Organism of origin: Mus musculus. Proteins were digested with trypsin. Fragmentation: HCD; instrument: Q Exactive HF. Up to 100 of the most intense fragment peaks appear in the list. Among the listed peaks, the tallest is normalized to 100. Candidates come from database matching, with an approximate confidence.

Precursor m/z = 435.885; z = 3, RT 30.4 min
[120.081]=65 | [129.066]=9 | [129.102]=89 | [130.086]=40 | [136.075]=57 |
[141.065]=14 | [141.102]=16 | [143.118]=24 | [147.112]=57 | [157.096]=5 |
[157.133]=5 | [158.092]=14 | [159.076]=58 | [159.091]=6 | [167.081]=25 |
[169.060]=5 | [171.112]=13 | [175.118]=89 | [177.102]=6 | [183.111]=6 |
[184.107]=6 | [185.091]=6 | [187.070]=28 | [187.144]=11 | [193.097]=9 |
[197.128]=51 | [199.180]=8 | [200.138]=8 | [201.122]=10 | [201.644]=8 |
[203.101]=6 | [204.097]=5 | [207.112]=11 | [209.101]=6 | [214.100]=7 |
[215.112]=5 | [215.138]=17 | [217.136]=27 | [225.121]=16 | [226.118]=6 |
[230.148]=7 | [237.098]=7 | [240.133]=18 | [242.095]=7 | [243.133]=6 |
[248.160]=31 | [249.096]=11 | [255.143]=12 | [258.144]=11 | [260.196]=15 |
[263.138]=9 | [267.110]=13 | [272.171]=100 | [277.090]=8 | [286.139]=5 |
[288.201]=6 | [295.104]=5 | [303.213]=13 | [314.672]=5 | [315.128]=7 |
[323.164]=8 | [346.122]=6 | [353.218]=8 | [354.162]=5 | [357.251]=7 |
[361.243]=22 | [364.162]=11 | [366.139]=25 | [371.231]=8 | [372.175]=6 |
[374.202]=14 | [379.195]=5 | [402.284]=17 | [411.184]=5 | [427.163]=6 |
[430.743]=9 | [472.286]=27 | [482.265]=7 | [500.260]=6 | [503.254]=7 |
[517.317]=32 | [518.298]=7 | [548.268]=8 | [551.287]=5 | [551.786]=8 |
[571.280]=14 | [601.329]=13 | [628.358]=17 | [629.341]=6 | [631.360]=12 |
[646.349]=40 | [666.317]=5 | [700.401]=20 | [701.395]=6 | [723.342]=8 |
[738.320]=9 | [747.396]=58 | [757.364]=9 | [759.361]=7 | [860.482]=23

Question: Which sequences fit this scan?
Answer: {"DAQMLTEDVKR": 0.99}

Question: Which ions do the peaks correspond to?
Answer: y1-NH3 at 158.092, a2 at 159.076, b2-H2O at 169.060, y1 at 175.118, b2 at 187.070, y3^2 at 201.644, y2 at 303.213, y5-H2O^2 at 314.672, b3 at 315.128, internal TED at 346.122, y6^2 at 374.202, y3 at 402.284, y7^2 at 430.743, y9-H2O^2 at 551.287, y5 at 646.349, y6 at 747.396, y7 at 860.482

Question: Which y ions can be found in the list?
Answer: y1, y2, y3, y5, y6 and y7.

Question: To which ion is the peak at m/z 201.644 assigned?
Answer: m/z 201.644 is y3^2: the last 3 residues (VKR), charge 2+.